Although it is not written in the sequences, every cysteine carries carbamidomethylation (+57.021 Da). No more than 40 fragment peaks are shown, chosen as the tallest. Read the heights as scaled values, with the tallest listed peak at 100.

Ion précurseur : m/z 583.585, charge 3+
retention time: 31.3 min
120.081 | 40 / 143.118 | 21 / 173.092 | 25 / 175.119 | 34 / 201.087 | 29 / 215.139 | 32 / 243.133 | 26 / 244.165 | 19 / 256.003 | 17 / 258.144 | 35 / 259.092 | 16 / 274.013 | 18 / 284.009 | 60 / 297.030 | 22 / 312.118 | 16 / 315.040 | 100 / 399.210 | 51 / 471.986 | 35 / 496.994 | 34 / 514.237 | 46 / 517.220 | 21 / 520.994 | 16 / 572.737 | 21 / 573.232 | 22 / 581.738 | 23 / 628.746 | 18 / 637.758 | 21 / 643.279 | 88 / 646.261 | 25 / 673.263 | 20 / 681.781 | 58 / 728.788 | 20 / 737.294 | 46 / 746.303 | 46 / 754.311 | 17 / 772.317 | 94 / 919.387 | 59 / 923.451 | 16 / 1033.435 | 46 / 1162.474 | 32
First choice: SGIEAEENFEEDSHR
Match confidence: 0.99
PTMs: none
Calculated mass: 1747.7285 Da
Share of listed intensity explained: 69%
Cleavages seen: 11 of 14
Taxon: Homo sapiens
Measured neutral mass: 1747.733 Da
Residues the ladder does not order: S1-I3, S13-H14
Peak annotations: immonium F = 120.081, internal EA-CO = 173.092, y1 = 175.119, internal EA = 201.087, internal IE-CO = 215.139, internal IE = 243.133, b3 = 258.144, internal EE = 259.092, y3 = 399.210, y4 = 514.237, y8++ = 517.220, y9-H2O++ = 572.737, y9-NH3++ = 573.232, y9++ = 581.738, y5 = 643.279, y10++ = 646.261, y11-NH3++ = 673.263, y11++ = 681.781, y12-H2O++ = 737.294, y12++ = 746.303, y6-H2O = 754.311, y6 = 772.317, y7 = 919.387, y8 = 1033.435, y9 = 1162.474

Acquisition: This one is from Homo sapiens. Method used for fragmentation: HCD.